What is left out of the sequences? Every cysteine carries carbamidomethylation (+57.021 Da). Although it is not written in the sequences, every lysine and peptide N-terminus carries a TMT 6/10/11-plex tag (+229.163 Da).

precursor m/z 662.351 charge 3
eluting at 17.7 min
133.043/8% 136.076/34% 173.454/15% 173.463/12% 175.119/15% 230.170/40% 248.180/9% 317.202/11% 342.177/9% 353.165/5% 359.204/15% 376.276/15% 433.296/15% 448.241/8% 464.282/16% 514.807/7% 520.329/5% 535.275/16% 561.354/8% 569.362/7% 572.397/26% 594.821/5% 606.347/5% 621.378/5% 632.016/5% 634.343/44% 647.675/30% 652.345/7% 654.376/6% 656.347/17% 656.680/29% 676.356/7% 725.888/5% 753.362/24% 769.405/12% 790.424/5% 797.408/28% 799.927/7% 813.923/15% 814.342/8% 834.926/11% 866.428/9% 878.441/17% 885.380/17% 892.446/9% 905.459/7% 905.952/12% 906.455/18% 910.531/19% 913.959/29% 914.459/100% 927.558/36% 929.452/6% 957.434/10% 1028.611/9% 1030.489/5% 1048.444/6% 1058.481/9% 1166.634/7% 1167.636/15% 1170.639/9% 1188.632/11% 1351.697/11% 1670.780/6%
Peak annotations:
- 634.343: b4
- 230.170: cleaved tag
- 927.558: y6
- 136.076: immonium Y
- 656.680: parent-NH3+++
- 797.408: b5
- 910.531: y6-NH3
- 656.347: parent-H2O+++
- 535.275: b3
- 464.282: y6++
- 359.204: y3
- 813.923: b10++
- 175.119: y1
- 769.405: y11++
- 317.202: b1
- 834.926: y12++
- 1188.632: y8
- 1351.697: y9
- 957.434: b6
- 1028.611: y7
- 342.177: y3-NH3
- 1058.481: b7
- 133.043: immonium C(cam)
- 448.241: b2
- 569.362: internal-PNK
- 676.356: y9++
- 514.807: y7++
- 1030.489: a7
- 594.821: y8++
- 725.888: y10++
- 606.347: a4
Suggested sequence: SMSVYCTPNKPSR
Estimated confidence: confident
Chemical formula: C79[13C]8H143N21[15N]2O25S2; Calculated mass: 1984.0276 Da; Explained intensity: 50%; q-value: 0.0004; Protein's organism: Homo sapiens; Observed mass: 1984.031 Da; Stretches of unproven order: P8-K10, P11-S12

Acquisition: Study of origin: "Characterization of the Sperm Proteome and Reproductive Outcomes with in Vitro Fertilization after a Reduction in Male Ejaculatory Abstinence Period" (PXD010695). The origin of the sample is Homo sapiens. Conditions of this sample: material: sperm from semen; clinical group: normal. The digesting enzyme was trypsin. Peptides were fragmented with HCD and the spectra were recorded on Orbitrap Fusion.